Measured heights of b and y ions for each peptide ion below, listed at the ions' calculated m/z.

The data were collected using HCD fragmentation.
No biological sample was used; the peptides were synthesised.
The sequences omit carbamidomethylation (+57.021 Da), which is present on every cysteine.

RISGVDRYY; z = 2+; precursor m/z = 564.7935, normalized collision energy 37
392.725, 10000 (b7^2)
628.341, 7915 (b6)
501.246, 6870 (y3)
513.314, 4653 (b5)
182.081, 4417 (y1)
859.394, 4316 (y7)
345.145, 2744 (y2)
972.479, 2517 (y8)
414.246, 2217 (b4)
474.257, 1461 (b8^2)
270.192, 989 (b2)
772.362, 908 (y6)
357.224, 757 (b3)
616.273, 504 (y4)
715.341, 209 (y5)
314.674, 121 (b6^2)
358.174, 46 (y5^2)
257.161, 37 (b5^2)

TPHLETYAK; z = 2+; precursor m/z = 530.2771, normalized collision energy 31
431.227, 10000 (y7^2)
479.753, 1682 (y8^2)
147.113, 1306 (y1)
724.388, 1129 (y6)
861.446, 927 (y7)
611.304, 750 (y5)
218.150, 614 (y2)
199.108, 513 (b2)
336.167, 334 (b3)
482.261, 298 (y4)
449.251, 177 (b4)
913.441, 147 (b8)
679.341, 133 (b6)
578.293, 126 (b5)
842.404, 116 (b7)
381.213, 100 (y3)

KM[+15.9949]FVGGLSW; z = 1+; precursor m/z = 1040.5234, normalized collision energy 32
522.274, 10000 (b4)
749.401, 9390 (b7)
292.129, 8594 (y2)
836.433, 4944 (b8)
205.097, 4915 (y1)
618.325, 4253 (y6)
405.213, 4209 (y3)
636.317, 3381 (b6)

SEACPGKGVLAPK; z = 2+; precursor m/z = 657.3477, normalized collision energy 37
244.166, 10000 (y2)
217.082, 9282 (b2)
866.546, 5957 (y9)
288.119, 4617 (b3)
147.113, 2573 (y1)
433.777, 1780 (y9^2)
315.203, 1611 (y3)
584.377, 1461 (y6)
769.493, 1035 (y8)
428.287, 876 (y4)
513.792, 750 (y10^2)
886.409, 696 (b9)
448.150, 600 (b4)
787.340, 585 (b8)
1026.576, 549 (y10)
1097.614, 505 (y11)
1070.530, 434 (b11)
527.355, 392 (y5)
549.310, 367 (y11^2)
999.493, 349 (b10)
712.472, 258 (y7)
385.250, 156 (y8^2)
613.832, 122 (y12^2)
730.319, 109 (b7)
356.739, 99 (y7^2)
394.174, 82 (b8^2)

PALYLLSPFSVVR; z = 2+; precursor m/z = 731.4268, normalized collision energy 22
791.441, 10000 (y7)
904.525, 7256 (y8)
558.329, 6704 (b5)
704.409, 6035 (y6)
671.413, 5972 (b6)
282.181, 4570 (b3)
445.245, 4365 (b4)
1017.609, 3811 (y9)
758.445, 3110 (b7)
1180.672, 2515 (y10)
169.097, 2296 (b2)
1293.757, 1123 (y11)
175.119, 977 (y1)

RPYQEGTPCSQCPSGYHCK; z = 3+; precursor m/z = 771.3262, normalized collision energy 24
848.372, 10000 (y7)
832.395, 8179 (b7)
740.792, 7119 (y12^2)
732.803, 5054 (b12^2)
1008.403, 3276 (y8)
504.705, 2380 (y8^2)
424.690, 2375 (y7^2)
1304.569, 2083 (b11)
612.250, 1598 (y10^2)
652.788, 1537 (b11^2)
1003.418, 1393 (b17^2)
664.287, 1210 (y5)
1176.510, 1210 (b10)
307.143, 1195 (y2)
1089.478, 1187 (b9)
444.202, 1159 (y3)
751.319, 1083 (y6)
545.243, 991 (b9^2)
147.113, 988 (y1)
1223.493, 895 (y10)
1083.433, 847 (b18^2)

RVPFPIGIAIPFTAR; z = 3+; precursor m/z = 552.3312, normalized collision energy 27
591.325, 10000 (y5)
476.292, 3086 (b9^2)
767.456, 2983 (b7)
951.577, 2791 (b9)
440.774, 2747 (b8^2)
296.166, 2323 (y5^2)
775.446, 2213 (y7)
500.298, 2019 (b4)
704.409, 1558 (y6)
384.232, 1555 (b7^2)
945.552, 1481 (y9)
299.179, 1172 (b5^2)
710.435, 842 (b6)
880.540, 729 (b8)
1064.661, 704 (b10)
705.419, 442 (b13^2)
352.708, 393 (y6^2)
494.272, 314 (y4)
532.834, 266 (b10^2)
888.530, 213 (y8)
355.721, 190 (b6^2)
347.204, 175 (y3)
1058.636, 109 (y10)
578.348, 101 (y11^2)
175.119, 85 (y1)
256.177, 56 (b2)
246.156, 41 (y2)
250.653, 25 (b4^2)
444.769, 20 (y8^2)
353.230, 20 (b3)
177.118, 15 (b3^2)

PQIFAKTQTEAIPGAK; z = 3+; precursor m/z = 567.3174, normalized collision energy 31
372.224, 10000 (y4)
226.119, 9717 (b2)
737.917, 6436 (y14^2)
681.375, 4155 (y13^2)
786.436, 2280 (y8)
786.451, 2280 (b7)
147.113, 2101 (y1)
607.841, 2069 (y12^2)
339.203, 1775 (b3)
1015.542, 1735 (y10)
1015.557, 1735 (b9)
685.388, 1356 (y7)
685.403, 1356 (b6)
572.322, 1317 (y11^2)
801.946, 1307 (y15^2)
914.494, 1037 (y9)
556.345, 931 (y6)
557.308, 738 (b5)
485.308, 655 (y5)
218.150, 605 (y2)
777.420, 569 (b15^2)
1215.637, 548 (b11)
275.171, 531 (y3)
486.271, 486 (b4)
508.275, 313 (y10^2)
393.721, 274 (y8^2)
393.729, 274 (b7^2)
343.198, 270 (y7^2)
343.205, 270 (b6^2)

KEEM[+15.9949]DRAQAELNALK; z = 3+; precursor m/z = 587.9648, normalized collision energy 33
147.113, 10000 (y1)
716.330, 7260 (b12^2)
602.767, 4950 (b10^2)
817.396, 4621 (y14^2)
751.849, 4594 (b13^2)
260.197, 4253 (y2)
659.309, 3982 (b11^2)
752.875, 3574 (y13^2)
331.234, 1571 (y3)
557.322, 1391 (y10^2)
538.245, 1096 (b9^2)
808.391, 1029 (b14^2)
558.361, 1011 (y5)
688.354, 1004 (y12^2)
445.277, 972 (y4)
614.836, 810 (y11^2)
258.145, 799 (b2)
502.727, 768 (b8^2)
758.441, 728 (y7)
687.404, 542 (y6)
387.187, 415 (b3)
649.250, 342 (b5)
1204.526, 272 (b10)
403.179, 251 (b6^2)
957.536, 195 (y9)
1317.610, 170 (b11)
438.698, 161 (b7^2)
1004.447, 156 (b8)
886.499, 144 (y8)
1502.690, 116 (b13)
1075.484, 104 (b9)
534.223, 78 (b4)
279.684, 50 (y5^2)

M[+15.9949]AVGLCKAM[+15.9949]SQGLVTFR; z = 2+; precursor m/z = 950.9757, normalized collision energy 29
841.939, 10000 (y15^2)
792.405, 9326 (y14^2)
1125.572, 9263 (y10)
423.235, 8442 (y3)
1413.698, 8159 (y12)
318.148, 7783 (b3)
1583.803, 6548 (y14)
907.500, 6470 (y8)
707.352, 5425 (y12^2)
1253.667, 5386 (y11)
692.409, 4810 (y6)
219.080, 4458 (b2)
1054.535, 4424 (y9)
175.119, 4080 (y1)
820.468, 3716 (y7)
522.303, 3464 (y4)
877.458, 3367 (y16^2)
763.895, 2646 (y13^2)
488.254, 2388 (b5)
375.170, 2057 (b4)
847.416, 1956 (b8)
627.337, 1727 (y11^2)
322.187, 1683 (y2)
776.379, 1576 (b7)
1526.782, 1384 (y13)
635.388, 1021 (y5)
648.284, 1021 (b6)
1081.484, 950 (b10)

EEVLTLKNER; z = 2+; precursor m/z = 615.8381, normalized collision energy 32
760.431, 10000 (y6)
259.092, 6870 (b2)
873.515, 6006 (y7)
659.383, 4487 (y5)
546.299, 4084 (y4)
486.795, 3762 (y8^2)
358.161, 3716 (b3)
437.261, 2886 (y7^2)
972.584, 2106 (y8)
175.119, 2090 (y1)
418.204, 2059 (y3)
380.719, 1592 (y6^2)
551.317, 1030 (y9^2)
471.245, 416 (b4)
572.293, 365 (b5)
304.162, 304 (y2)
1056.557, 287 (b9)
330.195, 203 (y5^2)
685.377, 123 (b6)
1101.626, 101 (y9)
927.515, 74 (b8)
407.239, 67 (b7^2)

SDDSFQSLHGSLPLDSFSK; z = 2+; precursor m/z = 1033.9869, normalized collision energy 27
793.409, 10000 (y7)
1050.547, 8203 (y10)
1187.605, 7700 (y11)
1274.565, 7007 (b12)
468.245, 5830 (y4)
875.444, 5552 (y16^2)
234.145, 4182 (y2)
1017.427, 4016 (b9)
932.957, 3643 (y17^2)
1387.722, 3455 (y13)
1599.729, 3015 (b15)
583.272, 2491 (y5)
1161.481, 1545 (b11)
990.471, 1364 (y18^2)
880.368, 1203 (b8)
906.493, 1068 (y8)
381.213, 1058 (y3)
758.394, 1054 (y14^2)
767.284, 989 (b7)
993.525, 973 (y9)
147.113, 674 (y1)

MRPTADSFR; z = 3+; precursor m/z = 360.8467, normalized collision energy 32
409.219, 10000 (y3)
175.119, 7979 (y1)
524.246, 7583 (y4)
288.149, 4255 (b2)
486.249, 4075 (b4)
322.187, 3904 (y2)
595.283, 1708 (y5)
475.246, 1211 (y8^2)
557.286, 1095 (b5)
672.313, 812 (b6)
696.331, 686 (y6)
793.384, 352 (y7)
205.113, 266 (y3^2)
243.628, 202 (b4^2)
279.147, 164 (b5^2)
193.104, 101 (b3^2)

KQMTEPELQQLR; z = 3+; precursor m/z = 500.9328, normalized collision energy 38
544.320, 10000 (y4)
657.404, 8369 (y5)
618.292, 5737 (b5)
416.262, 4814 (y3)
175.119, 3777 (y1)
786.447, 2549 (y6)
844.387, 1907 (b7)
288.203, 1832 (y2)
883.500, 1548 (y7)
388.201, 1270 (b3)
257.161, 1152 (b2)
489.249, 1115 (b4)
442.253, 1031 (y7^2)
715.344, 208 (b6)
329.206, 145 (y5^2)
957.471, 132 (b8)
272.664, 107 (y4^2)
245.128, 55 (b4^2)
309.649, 53 (b5^2)
422.697, 36 (b7^2)